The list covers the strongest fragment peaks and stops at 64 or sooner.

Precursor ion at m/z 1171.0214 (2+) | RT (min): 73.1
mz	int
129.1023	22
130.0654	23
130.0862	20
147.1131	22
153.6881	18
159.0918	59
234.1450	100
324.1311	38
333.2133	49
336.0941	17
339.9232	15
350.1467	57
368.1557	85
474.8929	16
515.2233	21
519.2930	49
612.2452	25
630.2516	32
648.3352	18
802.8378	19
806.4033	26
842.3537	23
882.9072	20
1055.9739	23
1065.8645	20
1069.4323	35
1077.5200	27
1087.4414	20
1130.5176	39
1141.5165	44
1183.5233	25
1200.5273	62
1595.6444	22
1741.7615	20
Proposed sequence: ETHFDTQNNISTM[Oxidation]SAEWVSK [99%]
Modified residues: oxidation on M13; Intensity explained: 73%; Backbone bonds with an ion: 12 of 19; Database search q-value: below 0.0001; Protein: ATP-dependent DNA/RNA helicase DHX36 (DHX36, Q9H2U1); Residues: 574-593; Species: Homo sapiens; Measured neutral mass: 2340.028 Da
Fragment assignments:
  147.1131 y1
  234.1450 y2
  333.2133 y3
  519.2930 y4
  648.3352 y5
  806.4033 y7
  1141.5165 y10
  1055.9739 y18++
  368.1557 b3
  515.2233 b4
  630.2516 b5
  1087.4414 b9
  1200.5273 b10
  129.1023 y1-H2O
  130.0862 y1-NH3
  1077.5200 y10-CH4SO
  350.1467 b3-H2O
  612.2452 b5-H2O
  1069.4323 b9-H2O
  802.8378 b14-H2O++
  159.0918 imm(W)

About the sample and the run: Source organism: Homo sapiens. Sample details: strain: MDA-MB-231; material: cell lysate; extract: RNA pull-down with biotinylated antisense probe, on-bead tryptic digest. Digested with trypsin. Data were collected with HCD fragmentation on Orbitrap Exploris 480.